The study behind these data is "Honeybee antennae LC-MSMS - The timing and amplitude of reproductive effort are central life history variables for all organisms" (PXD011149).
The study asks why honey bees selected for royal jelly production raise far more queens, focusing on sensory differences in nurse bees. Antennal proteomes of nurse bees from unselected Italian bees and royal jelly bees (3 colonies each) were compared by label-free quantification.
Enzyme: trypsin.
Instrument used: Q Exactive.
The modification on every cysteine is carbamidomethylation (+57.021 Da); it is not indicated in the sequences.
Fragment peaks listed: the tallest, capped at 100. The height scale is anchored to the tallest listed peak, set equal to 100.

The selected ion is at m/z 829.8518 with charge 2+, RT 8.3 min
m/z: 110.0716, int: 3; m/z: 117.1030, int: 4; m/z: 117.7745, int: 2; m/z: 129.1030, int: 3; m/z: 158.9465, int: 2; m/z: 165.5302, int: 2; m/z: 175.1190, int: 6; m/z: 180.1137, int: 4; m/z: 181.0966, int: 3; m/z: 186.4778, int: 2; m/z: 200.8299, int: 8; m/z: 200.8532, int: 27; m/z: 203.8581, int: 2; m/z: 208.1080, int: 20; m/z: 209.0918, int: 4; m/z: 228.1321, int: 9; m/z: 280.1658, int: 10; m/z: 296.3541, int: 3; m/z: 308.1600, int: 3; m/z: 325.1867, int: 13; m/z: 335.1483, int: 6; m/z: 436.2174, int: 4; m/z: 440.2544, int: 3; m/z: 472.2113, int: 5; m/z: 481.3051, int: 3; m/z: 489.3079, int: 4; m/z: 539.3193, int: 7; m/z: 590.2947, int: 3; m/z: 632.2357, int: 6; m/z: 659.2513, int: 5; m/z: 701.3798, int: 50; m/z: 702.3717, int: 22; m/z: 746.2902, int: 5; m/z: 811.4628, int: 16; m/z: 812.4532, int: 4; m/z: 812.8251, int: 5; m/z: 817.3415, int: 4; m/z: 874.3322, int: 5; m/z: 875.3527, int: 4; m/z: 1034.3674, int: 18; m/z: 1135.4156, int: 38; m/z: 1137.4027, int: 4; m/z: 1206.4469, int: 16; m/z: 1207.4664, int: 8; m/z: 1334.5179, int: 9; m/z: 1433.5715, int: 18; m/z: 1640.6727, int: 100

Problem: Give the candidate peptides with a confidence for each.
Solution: QPVQATCQNCHCR
ID confidence: 0.99

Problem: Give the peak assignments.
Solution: y1 175.1190; y2 335.1483; y3 472.2113; y4 632.2357; y5 746.2902; y6 874.3322; y7 1034.3674; y8 1135.4156; y9 1206.4469; y10 1334.5179; y11 1433.5715; b3 325.1867; y10-NH3++ 659.2513; b2-H2O 208.1080; b2-NH3 209.0918; b3-NH3 308.1600; b4-NH3 436.2174; imm H 110.0716

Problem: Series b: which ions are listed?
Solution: b3.

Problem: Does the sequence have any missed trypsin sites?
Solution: None.

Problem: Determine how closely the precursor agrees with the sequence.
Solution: Theoretical m/z = 829.8509, thus error = +1.1 ppm.

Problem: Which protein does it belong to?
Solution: RING finger and CHY zinc finger domain-containing protein 1 isoform X1 (408590, A0A7M7TES7), residues 81 to 93.